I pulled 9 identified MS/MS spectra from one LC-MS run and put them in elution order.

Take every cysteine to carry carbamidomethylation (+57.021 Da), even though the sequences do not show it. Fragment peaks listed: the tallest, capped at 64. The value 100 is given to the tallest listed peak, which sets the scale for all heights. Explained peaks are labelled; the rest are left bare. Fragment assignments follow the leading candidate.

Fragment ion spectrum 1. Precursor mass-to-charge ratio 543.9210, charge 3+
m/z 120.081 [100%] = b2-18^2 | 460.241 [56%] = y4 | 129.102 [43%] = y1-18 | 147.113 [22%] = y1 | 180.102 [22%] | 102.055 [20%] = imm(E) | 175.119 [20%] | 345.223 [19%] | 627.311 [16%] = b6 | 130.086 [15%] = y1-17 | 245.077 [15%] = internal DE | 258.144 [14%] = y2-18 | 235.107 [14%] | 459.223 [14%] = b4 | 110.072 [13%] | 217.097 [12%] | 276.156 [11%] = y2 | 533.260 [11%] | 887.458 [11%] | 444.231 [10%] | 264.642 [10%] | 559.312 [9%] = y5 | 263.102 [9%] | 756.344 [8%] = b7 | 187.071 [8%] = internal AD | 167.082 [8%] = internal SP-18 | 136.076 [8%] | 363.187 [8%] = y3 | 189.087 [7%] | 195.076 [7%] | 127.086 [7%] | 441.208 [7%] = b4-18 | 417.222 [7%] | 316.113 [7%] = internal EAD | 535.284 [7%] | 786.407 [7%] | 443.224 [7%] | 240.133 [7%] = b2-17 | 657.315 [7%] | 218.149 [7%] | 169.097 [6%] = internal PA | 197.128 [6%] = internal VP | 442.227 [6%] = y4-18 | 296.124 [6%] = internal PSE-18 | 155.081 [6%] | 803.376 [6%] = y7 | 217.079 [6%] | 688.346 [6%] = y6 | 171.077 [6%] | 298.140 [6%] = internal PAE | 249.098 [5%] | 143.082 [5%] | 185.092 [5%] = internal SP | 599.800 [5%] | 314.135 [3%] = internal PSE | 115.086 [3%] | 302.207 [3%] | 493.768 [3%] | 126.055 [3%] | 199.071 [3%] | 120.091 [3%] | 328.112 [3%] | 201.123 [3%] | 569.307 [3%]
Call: KQDSPAEADEVPSEK (confidence 0.90)
Molecular formula: C67H108N18O29
Mass error: -7.2 ppm
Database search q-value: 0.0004
Organism: Phaeodactylum tricornutum
Precursor neutral mass: 1628.741 Da
Order not shown by the fragments: K1-S4, P5-A6

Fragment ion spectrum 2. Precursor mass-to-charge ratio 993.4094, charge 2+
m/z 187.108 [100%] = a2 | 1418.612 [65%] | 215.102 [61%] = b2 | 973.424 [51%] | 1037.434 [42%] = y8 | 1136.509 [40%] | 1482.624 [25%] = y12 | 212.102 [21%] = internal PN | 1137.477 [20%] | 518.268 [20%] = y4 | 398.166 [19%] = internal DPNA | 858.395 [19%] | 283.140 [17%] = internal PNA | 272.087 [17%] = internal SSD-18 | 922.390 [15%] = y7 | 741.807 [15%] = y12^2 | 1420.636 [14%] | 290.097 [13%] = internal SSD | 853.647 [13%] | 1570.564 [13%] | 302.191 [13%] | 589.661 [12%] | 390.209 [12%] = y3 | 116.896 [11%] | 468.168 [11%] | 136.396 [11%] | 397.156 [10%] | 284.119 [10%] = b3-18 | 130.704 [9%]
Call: DVSSDPNAYDM(+15.99)QEQTNR (confidence 0.90)
Molecular formula: C78H120N24O35S
Mass error: -1.3 ppm
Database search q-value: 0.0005
Organism: Phaeodactylum tricornutum
Precursor neutral mass: 1984.804 Da
Order not shown by the fragments: D1-V2, S3-D5, P6-Y9, M11-E13, T15-R17

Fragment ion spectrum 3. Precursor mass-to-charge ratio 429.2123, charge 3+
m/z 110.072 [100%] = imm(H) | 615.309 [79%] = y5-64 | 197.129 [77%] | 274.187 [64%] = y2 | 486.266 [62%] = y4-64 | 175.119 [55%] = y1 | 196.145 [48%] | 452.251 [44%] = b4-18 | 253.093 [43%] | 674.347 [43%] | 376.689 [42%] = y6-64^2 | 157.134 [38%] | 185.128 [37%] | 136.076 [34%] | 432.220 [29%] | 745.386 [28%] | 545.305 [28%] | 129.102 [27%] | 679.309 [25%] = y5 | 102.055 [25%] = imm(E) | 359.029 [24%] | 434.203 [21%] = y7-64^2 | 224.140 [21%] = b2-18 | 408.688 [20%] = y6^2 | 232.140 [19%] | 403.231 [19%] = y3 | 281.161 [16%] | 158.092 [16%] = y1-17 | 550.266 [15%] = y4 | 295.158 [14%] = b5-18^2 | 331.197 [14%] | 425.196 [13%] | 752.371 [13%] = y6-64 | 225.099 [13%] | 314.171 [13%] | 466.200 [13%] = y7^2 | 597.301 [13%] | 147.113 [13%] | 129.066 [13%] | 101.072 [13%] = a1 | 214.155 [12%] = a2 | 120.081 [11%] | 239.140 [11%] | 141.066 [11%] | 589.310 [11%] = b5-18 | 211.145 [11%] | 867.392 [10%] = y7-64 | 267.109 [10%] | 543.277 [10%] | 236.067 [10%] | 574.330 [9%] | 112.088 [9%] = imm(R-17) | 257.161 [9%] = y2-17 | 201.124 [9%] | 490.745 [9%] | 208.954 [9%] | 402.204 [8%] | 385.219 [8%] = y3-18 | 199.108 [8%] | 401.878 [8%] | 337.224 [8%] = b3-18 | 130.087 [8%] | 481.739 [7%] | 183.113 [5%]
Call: QLLDHEM(+15.99)EVR (confidence 0.99)
Molecular formula: C53H88N16O19S
Mass error: +1.4 ppm
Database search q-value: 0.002
Organism: Phaeodactylum tricornutum
Precursor neutral mass: 1284.615 Da
Order not shown by the fragments: Q1-L3

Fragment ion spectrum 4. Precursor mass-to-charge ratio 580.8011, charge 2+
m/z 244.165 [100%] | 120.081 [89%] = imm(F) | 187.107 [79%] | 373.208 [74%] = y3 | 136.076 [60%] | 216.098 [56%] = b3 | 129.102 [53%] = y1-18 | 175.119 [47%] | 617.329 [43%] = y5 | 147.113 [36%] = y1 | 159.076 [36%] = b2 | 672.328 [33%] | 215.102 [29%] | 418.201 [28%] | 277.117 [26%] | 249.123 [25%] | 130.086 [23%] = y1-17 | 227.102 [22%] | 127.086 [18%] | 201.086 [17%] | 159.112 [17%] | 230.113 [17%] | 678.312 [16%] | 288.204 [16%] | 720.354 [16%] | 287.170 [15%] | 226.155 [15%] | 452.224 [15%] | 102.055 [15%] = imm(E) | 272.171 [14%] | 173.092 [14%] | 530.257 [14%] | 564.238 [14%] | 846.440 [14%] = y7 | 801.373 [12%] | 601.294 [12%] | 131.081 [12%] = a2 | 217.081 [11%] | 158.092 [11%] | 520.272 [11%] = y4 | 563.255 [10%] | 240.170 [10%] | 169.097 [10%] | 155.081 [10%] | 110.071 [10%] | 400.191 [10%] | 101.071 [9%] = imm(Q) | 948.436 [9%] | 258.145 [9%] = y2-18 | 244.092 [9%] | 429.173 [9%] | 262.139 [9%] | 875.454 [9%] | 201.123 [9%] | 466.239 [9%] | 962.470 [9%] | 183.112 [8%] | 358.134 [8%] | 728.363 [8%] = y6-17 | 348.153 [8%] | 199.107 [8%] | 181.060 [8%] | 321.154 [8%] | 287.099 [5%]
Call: TGGVTQPFPEK (confidence 0.99)
Molecular formula: C52H81N13O17
Mass error: +0.3 ppm
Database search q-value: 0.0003
Organism: Phaeodactylum tricornutum
Precursor neutral mass: 1159.588 Da
Order not shown by the fragments: T1-G2, T5-Q6, P9-E10
Likely co-fragmented peptide: DVFEAAGNDPK, charge 2, m/z 581.77; its peaks: 215.10 (b2), 244.17 (y2), 530.26 (y5), 601.29 (y6), 672.33 (y7), 801.37 (y8), 948.44 (y9)

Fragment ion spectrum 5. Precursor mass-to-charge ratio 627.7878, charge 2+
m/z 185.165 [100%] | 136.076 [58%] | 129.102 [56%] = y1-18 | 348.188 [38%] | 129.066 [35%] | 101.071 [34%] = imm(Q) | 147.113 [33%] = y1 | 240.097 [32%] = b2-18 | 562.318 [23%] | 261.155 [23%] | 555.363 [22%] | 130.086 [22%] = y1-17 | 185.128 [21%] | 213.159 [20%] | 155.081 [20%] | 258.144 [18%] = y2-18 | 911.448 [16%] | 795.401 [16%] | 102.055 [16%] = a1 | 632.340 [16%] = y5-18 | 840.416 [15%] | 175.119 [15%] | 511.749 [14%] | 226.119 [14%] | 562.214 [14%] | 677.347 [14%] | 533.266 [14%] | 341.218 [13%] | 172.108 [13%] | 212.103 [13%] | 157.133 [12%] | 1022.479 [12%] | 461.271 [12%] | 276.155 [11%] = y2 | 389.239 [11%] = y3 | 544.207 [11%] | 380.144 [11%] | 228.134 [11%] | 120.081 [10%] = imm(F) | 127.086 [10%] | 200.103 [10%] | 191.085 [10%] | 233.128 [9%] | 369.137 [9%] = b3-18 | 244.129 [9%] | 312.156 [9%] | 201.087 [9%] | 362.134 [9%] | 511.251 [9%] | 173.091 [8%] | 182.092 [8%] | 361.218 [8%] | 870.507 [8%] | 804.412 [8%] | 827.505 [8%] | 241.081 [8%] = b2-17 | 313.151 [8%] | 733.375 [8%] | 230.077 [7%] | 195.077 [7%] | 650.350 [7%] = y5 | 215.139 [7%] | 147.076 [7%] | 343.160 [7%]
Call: EQEAM(+15.99)NFLEK (confidence 0.90)
Molecular formula: C53H83N13O20S
Mass error: +1.0 ppm
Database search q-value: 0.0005
Organism: Phaeodactylum tricornutum
Precursor neutral mass: 1253.561 Da
Order not shown by the fragments: E1-M5, N6-F7

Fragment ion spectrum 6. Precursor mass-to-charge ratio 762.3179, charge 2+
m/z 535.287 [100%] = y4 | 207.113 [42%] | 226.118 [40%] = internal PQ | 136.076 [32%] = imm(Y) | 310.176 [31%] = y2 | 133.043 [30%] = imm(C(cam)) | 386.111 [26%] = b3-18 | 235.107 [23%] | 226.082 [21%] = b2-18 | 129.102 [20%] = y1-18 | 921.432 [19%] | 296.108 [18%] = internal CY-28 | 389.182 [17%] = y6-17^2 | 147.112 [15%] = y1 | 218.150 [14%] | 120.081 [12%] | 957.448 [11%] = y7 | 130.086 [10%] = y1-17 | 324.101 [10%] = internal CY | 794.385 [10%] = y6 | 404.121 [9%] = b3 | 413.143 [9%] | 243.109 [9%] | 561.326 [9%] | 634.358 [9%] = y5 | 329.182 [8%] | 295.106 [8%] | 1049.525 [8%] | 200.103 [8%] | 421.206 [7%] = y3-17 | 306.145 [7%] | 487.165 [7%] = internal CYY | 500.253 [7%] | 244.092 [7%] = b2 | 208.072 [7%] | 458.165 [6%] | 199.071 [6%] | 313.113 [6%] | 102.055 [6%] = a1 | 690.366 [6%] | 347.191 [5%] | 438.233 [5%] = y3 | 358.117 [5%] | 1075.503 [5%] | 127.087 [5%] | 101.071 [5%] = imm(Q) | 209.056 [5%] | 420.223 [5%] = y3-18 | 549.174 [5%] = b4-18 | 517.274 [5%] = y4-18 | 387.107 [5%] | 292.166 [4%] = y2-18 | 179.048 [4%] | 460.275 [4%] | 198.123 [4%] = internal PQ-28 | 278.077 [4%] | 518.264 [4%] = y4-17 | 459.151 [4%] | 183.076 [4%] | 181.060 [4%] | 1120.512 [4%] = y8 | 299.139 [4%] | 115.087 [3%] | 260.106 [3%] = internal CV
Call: ENCYYCVPQYK (confidence 0.99)
Molecular formula: C67H94N16O21S2
Mass error: -0.6 ppm
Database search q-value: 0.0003
Organism: Phaeodactylum tricornutum
Precursor neutral mass: 1522.621 Da
Order not shown by the fragments: E1-N2

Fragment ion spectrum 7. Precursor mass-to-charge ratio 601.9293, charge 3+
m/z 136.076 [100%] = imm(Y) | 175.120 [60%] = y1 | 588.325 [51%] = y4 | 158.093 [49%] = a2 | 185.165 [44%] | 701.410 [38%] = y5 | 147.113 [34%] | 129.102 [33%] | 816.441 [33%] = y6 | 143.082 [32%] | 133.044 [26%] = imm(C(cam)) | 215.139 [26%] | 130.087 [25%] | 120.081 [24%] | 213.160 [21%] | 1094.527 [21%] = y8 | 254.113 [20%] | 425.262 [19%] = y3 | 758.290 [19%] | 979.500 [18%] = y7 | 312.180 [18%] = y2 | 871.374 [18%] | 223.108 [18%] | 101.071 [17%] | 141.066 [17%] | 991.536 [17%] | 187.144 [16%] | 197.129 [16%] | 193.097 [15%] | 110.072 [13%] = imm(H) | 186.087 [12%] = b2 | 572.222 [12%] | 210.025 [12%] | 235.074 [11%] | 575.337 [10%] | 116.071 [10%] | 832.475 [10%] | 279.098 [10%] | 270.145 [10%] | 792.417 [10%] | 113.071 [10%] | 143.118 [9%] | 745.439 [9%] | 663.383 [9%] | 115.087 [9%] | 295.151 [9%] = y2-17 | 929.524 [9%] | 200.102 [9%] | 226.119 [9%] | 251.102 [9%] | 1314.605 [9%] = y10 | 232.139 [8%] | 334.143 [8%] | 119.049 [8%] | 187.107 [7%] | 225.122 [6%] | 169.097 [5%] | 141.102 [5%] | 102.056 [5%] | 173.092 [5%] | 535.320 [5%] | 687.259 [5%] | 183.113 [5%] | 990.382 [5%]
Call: NACGSGYDYDIYLHR (confidence 0.99)
Molecular formula: C78H110N22O26S
Mass error: -1.2 ppm
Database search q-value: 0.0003
Organism: Phaeodactylum tricornutum
Precursor neutral mass: 1802.766 Da
Order not shown by the fragments: N1-A2, C3-S5, G6-Y7

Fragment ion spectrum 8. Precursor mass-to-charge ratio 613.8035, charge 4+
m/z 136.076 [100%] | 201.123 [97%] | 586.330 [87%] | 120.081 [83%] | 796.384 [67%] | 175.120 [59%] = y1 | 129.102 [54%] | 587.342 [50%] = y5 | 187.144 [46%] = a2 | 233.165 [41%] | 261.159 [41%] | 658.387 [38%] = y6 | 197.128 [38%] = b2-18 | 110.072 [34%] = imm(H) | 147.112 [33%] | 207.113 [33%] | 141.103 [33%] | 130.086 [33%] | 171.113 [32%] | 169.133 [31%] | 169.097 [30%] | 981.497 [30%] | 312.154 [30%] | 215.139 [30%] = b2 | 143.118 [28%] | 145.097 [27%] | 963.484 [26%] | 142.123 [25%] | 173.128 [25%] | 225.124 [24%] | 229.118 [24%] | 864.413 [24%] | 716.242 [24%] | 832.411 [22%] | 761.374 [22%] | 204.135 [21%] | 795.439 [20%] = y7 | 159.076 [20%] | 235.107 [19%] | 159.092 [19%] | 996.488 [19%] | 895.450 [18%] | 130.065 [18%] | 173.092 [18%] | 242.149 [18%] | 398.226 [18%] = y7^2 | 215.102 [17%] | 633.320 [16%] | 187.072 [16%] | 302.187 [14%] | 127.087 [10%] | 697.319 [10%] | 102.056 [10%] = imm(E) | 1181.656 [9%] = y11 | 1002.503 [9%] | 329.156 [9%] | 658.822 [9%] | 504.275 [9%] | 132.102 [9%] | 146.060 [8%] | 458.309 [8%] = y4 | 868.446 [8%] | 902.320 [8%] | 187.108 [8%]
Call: ITTADTSDAEHETLTAHAEAVLR (confidence 0.90)
Molecular formula: C102H166N30O40
Mass error: -1.2 ppm
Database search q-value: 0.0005
Organism: Phaeodactylum tricornutum
Precursor neutral mass: 2451.185 Da
Order not shown by the fragments: I1-T2, T3-E12, T13-A16, A20-L22

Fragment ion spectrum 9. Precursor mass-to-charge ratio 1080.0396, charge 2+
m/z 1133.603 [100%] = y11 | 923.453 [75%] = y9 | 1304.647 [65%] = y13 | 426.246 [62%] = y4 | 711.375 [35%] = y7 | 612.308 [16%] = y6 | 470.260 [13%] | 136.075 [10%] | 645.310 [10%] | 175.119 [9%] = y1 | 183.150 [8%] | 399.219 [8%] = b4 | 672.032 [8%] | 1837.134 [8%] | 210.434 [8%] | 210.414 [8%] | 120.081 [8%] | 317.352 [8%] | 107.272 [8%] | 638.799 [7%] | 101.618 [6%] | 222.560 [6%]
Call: VGIENDQVGNPLPDVGEPGPR (confidence 0.90)
Molecular formula: C92H147N27O33
Mass error: -0.4 ppm
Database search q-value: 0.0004
Organism: Phaeodactylum tricornutum
Precursor neutral mass: 2158.065 Da
Order not shown by the fragments: V1-E4, N5-V8, G9-N10, P11-L12, P13-D14, G16-E17, P18-P20

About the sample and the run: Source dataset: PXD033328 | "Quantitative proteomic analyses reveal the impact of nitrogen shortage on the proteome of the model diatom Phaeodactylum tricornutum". Biological source: Phaeodactylum tricornutum. The study provides a reference proteome of the model diatom Phaeodactylum tricornutum under nitrogen shortage. Cells were grown for 7 days in triplicate flasks in nitrogen-rich (10N10P) or nitrate-free (00N10P) artificial seawater medium, and proteomes were compared by label-free quantitative proteomics. Sample conditions: strain: Pt1 CCMP2561; material: cells; time: 7 days. The peptides result from digestion with trypsin. Recorded with HCD fragmentation (instrument: Q Exactive HF).